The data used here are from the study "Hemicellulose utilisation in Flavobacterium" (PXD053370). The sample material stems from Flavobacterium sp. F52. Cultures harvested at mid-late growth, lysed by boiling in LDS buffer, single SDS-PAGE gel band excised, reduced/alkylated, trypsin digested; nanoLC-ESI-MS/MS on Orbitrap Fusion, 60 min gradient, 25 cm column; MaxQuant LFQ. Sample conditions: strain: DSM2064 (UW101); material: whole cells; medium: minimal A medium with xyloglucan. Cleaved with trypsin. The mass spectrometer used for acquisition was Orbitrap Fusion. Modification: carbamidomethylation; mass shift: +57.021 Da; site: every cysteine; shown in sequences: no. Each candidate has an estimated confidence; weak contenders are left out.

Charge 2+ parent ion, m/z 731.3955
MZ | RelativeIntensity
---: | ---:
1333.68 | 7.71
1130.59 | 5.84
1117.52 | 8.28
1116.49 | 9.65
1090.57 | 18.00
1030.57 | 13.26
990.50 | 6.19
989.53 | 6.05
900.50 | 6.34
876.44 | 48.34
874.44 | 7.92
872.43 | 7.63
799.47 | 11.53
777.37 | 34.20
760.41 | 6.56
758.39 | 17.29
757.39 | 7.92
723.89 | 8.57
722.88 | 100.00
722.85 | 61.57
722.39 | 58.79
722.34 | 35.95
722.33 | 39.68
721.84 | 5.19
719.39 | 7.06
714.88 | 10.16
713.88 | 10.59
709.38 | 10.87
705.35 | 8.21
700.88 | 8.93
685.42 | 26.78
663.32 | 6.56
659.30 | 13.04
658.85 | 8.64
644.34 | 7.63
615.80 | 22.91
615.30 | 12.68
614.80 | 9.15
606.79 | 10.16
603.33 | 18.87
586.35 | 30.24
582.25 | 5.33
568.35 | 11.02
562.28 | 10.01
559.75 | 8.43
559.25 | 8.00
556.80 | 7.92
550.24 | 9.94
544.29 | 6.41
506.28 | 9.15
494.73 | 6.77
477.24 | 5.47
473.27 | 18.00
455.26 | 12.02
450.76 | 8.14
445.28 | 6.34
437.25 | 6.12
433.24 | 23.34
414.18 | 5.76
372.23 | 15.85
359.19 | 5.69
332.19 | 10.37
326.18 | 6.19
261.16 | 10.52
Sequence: KGSVTIVNTETANK
ID confidence: confident
Elemental formula: C61H108N18O23
Monoisotopic mass: 1460.7835 Da
Precursor error: -4.8 ppm
Share of listed intensity explained: 52%
Observed mass: 1460.776 Da
Order taken from the database: G2-V4, N13-K14
Matched peaks:
722.88,precursor-NH3 2+
722.39,precursor-H2O 2+
876.44,y8
777.37,y7
586.35,b6
685.42,b7
433.24,y4
473.27,b5
1090.57,y10
372.23,b4
455.26,b5-H2O
799.47,b8
568.35,b6-H2O
261.16,y2
332.19,y3
562.28,y5
506.28,b10-H2O 2+
658.85,y13-NH3 2+
450.76,b9 2+
556.80,b11-H2O 2+
1333.68,y13
663.32,y6
445.28,a5
989.53,y9
1130.59,b11